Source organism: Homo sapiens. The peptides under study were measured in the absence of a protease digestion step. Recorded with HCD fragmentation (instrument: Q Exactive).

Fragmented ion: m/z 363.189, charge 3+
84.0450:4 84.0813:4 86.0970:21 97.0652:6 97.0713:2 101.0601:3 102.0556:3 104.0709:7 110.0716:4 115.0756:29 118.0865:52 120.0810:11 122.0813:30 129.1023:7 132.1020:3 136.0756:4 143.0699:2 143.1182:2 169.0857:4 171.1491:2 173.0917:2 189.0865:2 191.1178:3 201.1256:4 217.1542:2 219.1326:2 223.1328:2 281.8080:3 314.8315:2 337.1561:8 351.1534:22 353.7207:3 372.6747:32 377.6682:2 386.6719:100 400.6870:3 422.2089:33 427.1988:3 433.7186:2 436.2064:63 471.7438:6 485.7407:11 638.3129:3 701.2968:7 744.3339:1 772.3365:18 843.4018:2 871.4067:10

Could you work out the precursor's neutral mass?
First m/z − 1.00728, then × 3: 1086.545 Da.

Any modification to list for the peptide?
Modifications to report: none.

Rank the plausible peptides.
YERDHAVVV (0.99)

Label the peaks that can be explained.
- b6^2, 386.6719
- b7^2, 436.2064
- y1, 118.0865
- b5^2, 351.1534
- b6, 772.3365
- b8^2, 485.7407
- b7, 871.4067
- b5, 701.2968
- immonium E-H2O, 84.0450
- immonium Y, 136.0756
- immonium H, 110.0716
- immonium E, 102.0556
- b7-H2O^2, 427.1988
- b6-H2O^2, 377.6682
- y2, 217.1542